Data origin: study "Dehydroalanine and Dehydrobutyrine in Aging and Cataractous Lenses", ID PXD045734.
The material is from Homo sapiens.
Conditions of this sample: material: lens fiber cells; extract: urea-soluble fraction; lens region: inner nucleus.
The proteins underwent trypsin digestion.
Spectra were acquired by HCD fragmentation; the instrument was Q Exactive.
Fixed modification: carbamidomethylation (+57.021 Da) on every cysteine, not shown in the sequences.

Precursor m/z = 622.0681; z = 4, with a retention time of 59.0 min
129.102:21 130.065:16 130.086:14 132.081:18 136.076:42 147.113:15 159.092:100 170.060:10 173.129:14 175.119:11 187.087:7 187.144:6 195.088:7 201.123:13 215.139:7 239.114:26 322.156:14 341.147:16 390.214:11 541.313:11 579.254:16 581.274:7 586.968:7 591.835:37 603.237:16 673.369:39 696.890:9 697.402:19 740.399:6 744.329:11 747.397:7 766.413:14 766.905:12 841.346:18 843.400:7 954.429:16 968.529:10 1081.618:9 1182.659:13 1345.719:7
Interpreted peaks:
147.11 y1 +K
390.21 y3 +GW
697.40 y6 +PPI
968.53 y8 +DR
1081.62 y9 +L
541.31 y9++
1182.66 y10 +T
591.84 y10++
1345.72 y11 +Y
673.37 y11++
766.41 y12++ +W
239.11 b2 +TH
579.25 b5 +PDQ
841.35 b7 +FN(deam)
954.43 b8 +L
129.10 y1-H2O
130.09 y1-NH3
187.14 int. TL-CO
215.14 int. TL
341.15 int. PDQ
603.24 int. PDQFN(deam)
136.08 imm Y
159.09 imm W
Likeliest peptide: THPDQFN(deam)LWYTLDRPPIGWK, probability 95%
Theoretical neutral mass: 2484.2226 Da; Error: +8.3 ppm; Matched intensity: 73%; Bonds covered: 11 of 19; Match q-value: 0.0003; Protein: NADH-cytochrome b5 reductase 2 (CYB5R2, Q6BCY4); Taxon: Homo sapiens; Neutral mass: 2484.243 Da; Residues the ladder does not order: T1-H2, P3-Q5, F6-N7, D13-R14, P15-I17, G18-W19